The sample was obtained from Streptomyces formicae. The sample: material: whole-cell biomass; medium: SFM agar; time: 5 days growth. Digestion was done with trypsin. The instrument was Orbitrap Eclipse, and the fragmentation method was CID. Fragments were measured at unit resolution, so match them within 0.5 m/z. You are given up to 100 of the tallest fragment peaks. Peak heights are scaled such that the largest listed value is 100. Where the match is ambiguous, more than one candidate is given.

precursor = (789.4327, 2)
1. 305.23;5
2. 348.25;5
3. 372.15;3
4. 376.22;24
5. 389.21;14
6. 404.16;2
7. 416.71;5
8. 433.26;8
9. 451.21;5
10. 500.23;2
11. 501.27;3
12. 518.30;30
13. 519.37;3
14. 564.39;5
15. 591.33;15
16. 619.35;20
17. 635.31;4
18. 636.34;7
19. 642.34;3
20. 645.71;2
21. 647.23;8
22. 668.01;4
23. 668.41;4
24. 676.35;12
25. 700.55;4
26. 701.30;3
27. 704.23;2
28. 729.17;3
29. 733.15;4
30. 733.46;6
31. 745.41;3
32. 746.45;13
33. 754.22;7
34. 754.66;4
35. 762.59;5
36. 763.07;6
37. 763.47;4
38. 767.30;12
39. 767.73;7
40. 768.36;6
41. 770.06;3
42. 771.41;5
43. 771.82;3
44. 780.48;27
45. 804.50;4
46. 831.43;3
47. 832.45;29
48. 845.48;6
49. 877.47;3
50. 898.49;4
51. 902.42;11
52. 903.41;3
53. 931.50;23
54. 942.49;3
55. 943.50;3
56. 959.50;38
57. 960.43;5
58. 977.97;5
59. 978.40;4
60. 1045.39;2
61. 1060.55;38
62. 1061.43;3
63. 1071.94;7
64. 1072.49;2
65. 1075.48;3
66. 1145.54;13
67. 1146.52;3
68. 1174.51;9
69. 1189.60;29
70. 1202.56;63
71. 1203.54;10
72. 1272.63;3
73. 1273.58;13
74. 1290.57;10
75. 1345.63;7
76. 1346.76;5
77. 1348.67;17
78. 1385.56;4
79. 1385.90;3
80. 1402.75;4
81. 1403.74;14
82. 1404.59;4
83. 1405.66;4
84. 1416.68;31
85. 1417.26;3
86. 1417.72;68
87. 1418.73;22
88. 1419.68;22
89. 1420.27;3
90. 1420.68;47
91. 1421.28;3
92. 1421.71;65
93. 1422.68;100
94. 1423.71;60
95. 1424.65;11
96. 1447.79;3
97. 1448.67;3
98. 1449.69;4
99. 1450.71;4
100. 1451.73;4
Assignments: 389.21: y3+, 518.30: y4+, 647.23: y5+, 746.45: y6+, 845.48: y7+, 902.42: y8+, 959.50: y9+, 1145.54: y10+, 1202.56: y11+, 376.22: b1+, 433.26: b2+, 619.35: b3+, 676.35: b4+, 733.46: b5+, 832.45: b6+, 931.50: b7+, 1060.55: b8+, 1189.60: b9+, 1290.57: b10+, 1403.74: b11+, 500.23: y4-H2O+, 501.27: y4-NH3+, 942.49: y9-NH3+, 1272.63: b10-H2O+, 348.25: a1+, 591.33: a3+, 804.50: a6+, 780.48: p-H2O++, 519.37: y4+ M+1, 903.41: y8+ M+1, 960.43: y9+ M+1, 1061.43: b8+ M+1, 1146.52: y10+ M+1, 1203.54: y11+ M+1, 1404.59: b11+ M+1
Peptide matches:
* (+304.21)-AGWGGVVEETLR 99%
Precursor mass error: -1.6 ppm; Cleavages seen: 11 of 11; Protein match: Putative cytochrome P450 hydroxylase (KY5_0744, A0A291Q2D2); Position in protein: 285-296; Species: Streptomyces formicae; Measured neutral mass: 1576.851 Da